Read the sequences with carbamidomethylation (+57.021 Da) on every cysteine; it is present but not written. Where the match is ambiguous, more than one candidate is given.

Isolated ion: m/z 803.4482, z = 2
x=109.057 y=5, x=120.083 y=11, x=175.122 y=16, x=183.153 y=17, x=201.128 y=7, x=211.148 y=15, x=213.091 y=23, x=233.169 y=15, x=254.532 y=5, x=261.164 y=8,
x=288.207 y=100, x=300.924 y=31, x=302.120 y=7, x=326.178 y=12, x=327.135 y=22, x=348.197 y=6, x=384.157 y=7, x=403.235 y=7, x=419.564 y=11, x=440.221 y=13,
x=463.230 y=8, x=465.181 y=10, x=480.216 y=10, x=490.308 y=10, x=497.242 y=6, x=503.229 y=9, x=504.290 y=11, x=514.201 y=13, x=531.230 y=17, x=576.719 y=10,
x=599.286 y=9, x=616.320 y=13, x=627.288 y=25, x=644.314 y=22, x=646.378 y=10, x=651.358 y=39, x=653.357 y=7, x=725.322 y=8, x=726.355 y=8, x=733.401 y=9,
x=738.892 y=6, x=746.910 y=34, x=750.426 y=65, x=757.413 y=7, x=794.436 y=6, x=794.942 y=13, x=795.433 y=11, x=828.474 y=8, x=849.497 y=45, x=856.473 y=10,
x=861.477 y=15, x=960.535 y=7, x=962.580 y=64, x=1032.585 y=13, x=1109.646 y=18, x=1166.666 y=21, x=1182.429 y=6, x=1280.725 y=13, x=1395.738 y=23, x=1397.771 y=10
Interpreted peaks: 120.083 Imm-F, 175.122 y1, 183.153 a2, 211.148 b2, 213.091 int PD, 233.169 int FL-28, 261.164 int FL, 288.207 y2, 326.178 b3, 327.135 int PDN, 348.197 int VFT, 384.157 int PDNG, 403.235 y3, 440.221 b4, 480.216 b5-17, 497.242 b5, 504.290 y4, 531.230 int PDNGF, 616.320 a6, 627.288 b6-17, 644.314 b6, 651.358 y5, 733.401 y6-17, 746.910 y13(2+), 750.426 y6, 794.436 parent-18(2+), 794.942 parent-17(2+), 828.474 a8, 849.497 y7, 856.473 b8, 962.580 y8, 1109.646 y9, 1166.666 y10, 1280.725 y11, 1395.738 y12
Candidate: LPDNGFLVVFTDLR - almost certain, 99%
Mods: none | Calculated monoisotopic mass: 1604.8562 Da | Mass error: +15.9 ppm

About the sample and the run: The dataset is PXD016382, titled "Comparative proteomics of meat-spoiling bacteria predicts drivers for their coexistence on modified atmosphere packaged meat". Digestion: trypsin. Fragmentation: HCD; instrument: Q Exactive HF-X.